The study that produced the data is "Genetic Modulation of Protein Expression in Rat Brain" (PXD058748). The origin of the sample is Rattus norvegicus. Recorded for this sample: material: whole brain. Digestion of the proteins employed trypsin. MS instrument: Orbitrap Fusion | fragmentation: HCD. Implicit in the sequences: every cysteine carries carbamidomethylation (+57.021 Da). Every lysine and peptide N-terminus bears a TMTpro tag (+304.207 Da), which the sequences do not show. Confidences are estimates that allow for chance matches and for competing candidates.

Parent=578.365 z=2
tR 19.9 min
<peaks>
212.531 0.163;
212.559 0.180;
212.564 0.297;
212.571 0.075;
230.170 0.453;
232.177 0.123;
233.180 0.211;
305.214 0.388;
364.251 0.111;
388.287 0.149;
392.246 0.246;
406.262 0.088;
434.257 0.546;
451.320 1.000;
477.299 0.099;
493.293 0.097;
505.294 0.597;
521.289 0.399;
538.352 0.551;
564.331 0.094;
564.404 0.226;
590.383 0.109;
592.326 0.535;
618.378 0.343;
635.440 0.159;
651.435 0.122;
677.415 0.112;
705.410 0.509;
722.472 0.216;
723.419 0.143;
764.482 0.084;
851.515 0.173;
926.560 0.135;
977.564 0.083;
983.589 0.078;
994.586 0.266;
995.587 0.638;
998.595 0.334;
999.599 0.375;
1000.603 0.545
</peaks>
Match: EIAILHR (40%); else EAIILHR (10%)
The peaks leave doubt about the order of one residue pair.
Observed mass: 1154.715 Da
Fragment assignments under the best match: 305.214 = whole tag; 406.262 = a1; 434.257 = b1; 538.352 = y4; 590.383 = a3; 618.378 = b3; 722.472 = y6